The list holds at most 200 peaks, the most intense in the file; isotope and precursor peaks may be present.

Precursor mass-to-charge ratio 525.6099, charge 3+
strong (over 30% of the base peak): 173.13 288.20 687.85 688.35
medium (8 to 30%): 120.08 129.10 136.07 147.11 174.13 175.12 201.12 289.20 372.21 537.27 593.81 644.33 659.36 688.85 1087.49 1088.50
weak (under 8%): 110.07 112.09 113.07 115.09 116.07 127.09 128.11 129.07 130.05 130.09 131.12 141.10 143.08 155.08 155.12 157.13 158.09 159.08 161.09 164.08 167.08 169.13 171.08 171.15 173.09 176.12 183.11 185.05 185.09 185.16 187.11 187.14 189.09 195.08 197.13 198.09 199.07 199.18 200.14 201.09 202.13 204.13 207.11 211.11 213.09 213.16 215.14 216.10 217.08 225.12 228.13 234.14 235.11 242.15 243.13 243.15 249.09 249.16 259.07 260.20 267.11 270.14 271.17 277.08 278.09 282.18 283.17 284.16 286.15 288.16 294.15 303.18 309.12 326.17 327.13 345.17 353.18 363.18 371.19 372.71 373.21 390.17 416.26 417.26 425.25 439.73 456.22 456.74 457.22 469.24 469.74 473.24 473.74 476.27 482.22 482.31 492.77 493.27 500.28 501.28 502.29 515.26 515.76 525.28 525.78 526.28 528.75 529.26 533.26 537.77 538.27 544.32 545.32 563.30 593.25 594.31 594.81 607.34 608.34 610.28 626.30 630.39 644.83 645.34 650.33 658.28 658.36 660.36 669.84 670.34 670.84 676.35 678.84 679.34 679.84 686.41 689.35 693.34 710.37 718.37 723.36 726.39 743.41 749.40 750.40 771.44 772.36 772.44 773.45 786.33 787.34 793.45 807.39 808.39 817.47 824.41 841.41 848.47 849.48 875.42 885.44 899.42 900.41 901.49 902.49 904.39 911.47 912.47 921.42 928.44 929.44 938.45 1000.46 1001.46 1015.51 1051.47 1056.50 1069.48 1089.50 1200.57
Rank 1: SLSTLQSDSRPDLR [high]
Mass error: +1.2 ppm | Explained intensity: 56% | Backbone bonds with an ion: 9 of 13 | Source protein: Ecm29 proteasome adaptor and scaffold (ECPAS, A0A671YEI5) | Organism: Sparus aurata | Order not fixed by the main ion series: S1-L2, S7-D8, S9-R10, P11-D12
Annotated peaks:
112.09 → immonium R-NH3
158.09 → y1-NH3
161.09 → int. ST-CO
171.08 → int. ST-H2O
173.13 → a2
174.13 → a2 M+1
175.12 → y1
176.12 → y1 M+1
183.11 → b2-H2O
185.09 → int. PD-CO
187.14 → int. TL-CO
189.09 → int. ST
197.13 → int. TL-H2O
198.09 → int. QS-H2O
201.12 → b2
202.13 → b2 M+1
213.09 → int. PD
215.14 → int. TL
216.10 → int. QS
242.15 → int. LQ
243.15 → int. LQ M+1
270.14 → b3-H2O
271.17 → y2-NH3
288.16 → b3
288.20 → y2
289.20 → y2 M+1
326.17 → int. PDL
371.19 → b4-H2O
372.21 → y6++
372.71 → y6++ M+1
373.21 → y6++ M+2
456.22 → int. DSRP
457.22 → int. DSRP M+1
473.24 → y8++
473.74 → y8++ M+1
500.28 → y4
501.28 → y4 M+1
528.75 → y9-NH3++
529.26 → y9-NH3++ M+1
537.27 → y9++
537.77 → y9++ M+1
538.27 → y9++ M+2
593.81 → y10++
594.31 → y10++ M+1
594.81 → y10++ M+2
644.33 → y11++
644.83 → y11++ M+1
645.34 → y11++ M+2
678.84 → y12-H2O++
679.34 → y12-H2O++ M+1
679.84 → y12-H2O++ M+2
687.85 → y12++
688.35 → y12++ M+1
688.85 → y12++ M+2
689.35 → y12++ M+3
726.39 → y6-NH3
743.41 → y6
841.41 → y7-NH3
928.44 → y8-NH3
929.44 → y8-NH3 M+1
1056.50 → y9-NH3

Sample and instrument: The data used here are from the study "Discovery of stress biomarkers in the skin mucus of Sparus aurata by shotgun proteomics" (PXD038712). Source species: Sparus aurata. Sample details: material: skin mucus; treatment: hypoxia. The proteins were cleaved with trypsin. MS instrument: Q Exactive.